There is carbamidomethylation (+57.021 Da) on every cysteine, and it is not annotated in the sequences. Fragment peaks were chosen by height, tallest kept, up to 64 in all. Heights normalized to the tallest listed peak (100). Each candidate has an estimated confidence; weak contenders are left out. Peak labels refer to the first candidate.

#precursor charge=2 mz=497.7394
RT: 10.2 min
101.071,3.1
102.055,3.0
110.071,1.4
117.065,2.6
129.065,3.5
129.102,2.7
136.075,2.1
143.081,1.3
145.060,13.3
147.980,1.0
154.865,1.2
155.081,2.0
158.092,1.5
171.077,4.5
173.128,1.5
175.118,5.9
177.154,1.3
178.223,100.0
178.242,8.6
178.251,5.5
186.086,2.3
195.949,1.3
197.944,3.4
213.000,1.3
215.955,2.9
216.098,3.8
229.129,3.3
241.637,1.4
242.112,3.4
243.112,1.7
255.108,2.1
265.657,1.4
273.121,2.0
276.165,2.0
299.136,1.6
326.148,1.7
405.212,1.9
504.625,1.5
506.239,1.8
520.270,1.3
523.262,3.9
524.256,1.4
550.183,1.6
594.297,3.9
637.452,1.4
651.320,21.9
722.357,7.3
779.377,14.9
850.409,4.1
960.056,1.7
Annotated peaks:
mz,ion
175.118,y1 +R
523.262,y4 +NYA
594.297,y5 +A
651.320,y6 +G
722.357,y7 +A
779.377,y8 +G
850.409,y9 +A
145.060,b2 +SG
216.098,b3 +A
273.121,b4 +G
158.092,y1-NH3
229.129,y2-NH3
506.239,y4-NH3
255.108,b4-H2O
326.148,b5-H2O
117.065,a2
186.086,int. GAG
136.075,imm Y
Best hit: SGAGAGANYAR, probability 99%
Modified residues: none; Calculated monoisotopic mass: 993.4628 Da; Mass error: +1.4 ppm; Bonds covered: 7 of 10

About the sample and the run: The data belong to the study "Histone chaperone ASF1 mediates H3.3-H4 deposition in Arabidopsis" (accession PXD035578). The sample was prepared from Arabidopsis thaliana. The study asks whether the Arabidopsis histone chaperone ASF1 works with the HIRA (H3.3) or CAF-1 (H3.1) deposition pathway. Immunoprecipitation-mass spectrometry of tagged ASF1A and ASF1B from inflorescences identified interacting proteins, alongside genetic, chromatin and transcriptomic analyses of asf1 mutants. Recorded for this sample: strain: Col-0; method: IP-MS, 140 min gradient, Orbitrap. Protease for the digest: trypsin. Frag. method: HCD.